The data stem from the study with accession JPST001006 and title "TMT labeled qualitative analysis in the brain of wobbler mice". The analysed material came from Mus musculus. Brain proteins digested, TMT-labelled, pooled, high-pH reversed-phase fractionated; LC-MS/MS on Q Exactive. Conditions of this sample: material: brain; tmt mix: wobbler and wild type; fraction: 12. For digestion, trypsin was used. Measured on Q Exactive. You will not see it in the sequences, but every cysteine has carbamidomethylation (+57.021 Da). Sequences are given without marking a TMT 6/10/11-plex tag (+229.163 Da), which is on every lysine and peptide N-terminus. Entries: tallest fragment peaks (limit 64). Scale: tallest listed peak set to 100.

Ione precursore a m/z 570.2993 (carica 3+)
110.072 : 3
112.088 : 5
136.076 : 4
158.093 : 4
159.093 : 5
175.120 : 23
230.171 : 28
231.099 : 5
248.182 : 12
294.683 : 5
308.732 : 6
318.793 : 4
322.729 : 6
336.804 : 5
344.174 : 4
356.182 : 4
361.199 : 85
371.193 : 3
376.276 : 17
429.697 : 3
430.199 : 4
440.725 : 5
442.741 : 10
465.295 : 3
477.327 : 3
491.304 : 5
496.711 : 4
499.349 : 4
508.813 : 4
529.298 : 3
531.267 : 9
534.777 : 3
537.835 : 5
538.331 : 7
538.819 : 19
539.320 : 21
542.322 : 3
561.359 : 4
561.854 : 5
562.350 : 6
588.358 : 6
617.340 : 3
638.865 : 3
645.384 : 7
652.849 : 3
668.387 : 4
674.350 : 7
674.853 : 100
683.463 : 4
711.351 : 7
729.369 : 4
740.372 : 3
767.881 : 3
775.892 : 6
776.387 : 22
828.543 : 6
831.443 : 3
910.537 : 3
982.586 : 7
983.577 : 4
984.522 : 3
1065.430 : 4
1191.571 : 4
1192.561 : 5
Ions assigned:
| m/z | ion |
|---|---|
| 175.120 | y1 |
| 361.199 | y2 |
| 322.729 | b2^2 |
| 465.295 | b5^2 |
| 508.813 | b6^2 |
| 617.340 | b8^2 |
| 674.853 | b9^2 |
| 158.093 | y1-17 |
| 344.174 | y2-17 |
| 112.088 | Imm-R-17 |
| 159.093 | Imm-W |
| 230.171 | tag ion |
Interpretation: GKPTSSGCDWR - 0.98
PTMs: only the fixed ones
Elemental formula: C67[13C]8H119N19[15N]2O22S
Monoisotopic mass: 1707.8768 Da
Precursor error: -0.4 ppm
Share of listed intensity explained: 47%
Protein: Excitatory amino acid transporter 3 (Slc1a1, P51906)
Observed mass: 1707.876 Da